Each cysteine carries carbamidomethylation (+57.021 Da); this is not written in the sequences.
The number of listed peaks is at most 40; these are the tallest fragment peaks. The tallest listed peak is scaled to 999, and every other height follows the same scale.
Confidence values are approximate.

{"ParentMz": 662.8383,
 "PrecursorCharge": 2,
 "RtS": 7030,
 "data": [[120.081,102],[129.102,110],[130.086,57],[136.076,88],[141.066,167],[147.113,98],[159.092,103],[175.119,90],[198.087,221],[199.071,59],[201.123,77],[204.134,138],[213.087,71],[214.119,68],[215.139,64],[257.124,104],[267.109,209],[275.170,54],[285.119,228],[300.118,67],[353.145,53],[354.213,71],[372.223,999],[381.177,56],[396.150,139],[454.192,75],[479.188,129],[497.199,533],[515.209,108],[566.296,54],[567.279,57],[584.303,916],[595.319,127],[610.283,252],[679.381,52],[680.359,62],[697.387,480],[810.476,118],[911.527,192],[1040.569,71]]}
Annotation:
mz,ion
147.113,y1
204.134,y2
275.170,y3
372.223,y4
584.303,y6
697.387,y7
810.476,y8
911.527,y9
1040.569,y10
141.066,b1
198.087,b2
285.119,b3
515.209,b5
129.102,y1-H2O
130.086,y1-NH3
354.213,y4-H2O
566.296,y6-H2O
567.279,y6-NH3
679.381,y7-H2O
680.359,y7-NH3
267.109,b3-H2O
396.150,b4-H2O
497.199,b5-H2O
610.283,b6-H2O
257.124,a3
213.087,int PD
215.139,int TI
381.177,int PDPA
Rank 1: (+43.01)-PGSETIIPDPAGK
Reliability: 99%
PTMs: carbamylation on the N-terminus
Calculated monoisotopic mass: 1323.6670 Da
Mass error: -3.8 ppm
Share of listed intensity explained: 85%
Bonds covered: 11 of 12
From protein: Peroxiredoxin-4 (PRDX4, Q13162)
Residues: 251-263
Species: Homo sapiens
Order not shown by the fragments: P8-D9

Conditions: The origin of the sample is Homo sapiens. The sample: run type: fraction series; strain: HEK293; material: cells; dose: 250 µg peptide; fraction: 01. Cleavage enzyme: trypsin. MS/MS fragmentation: HCD.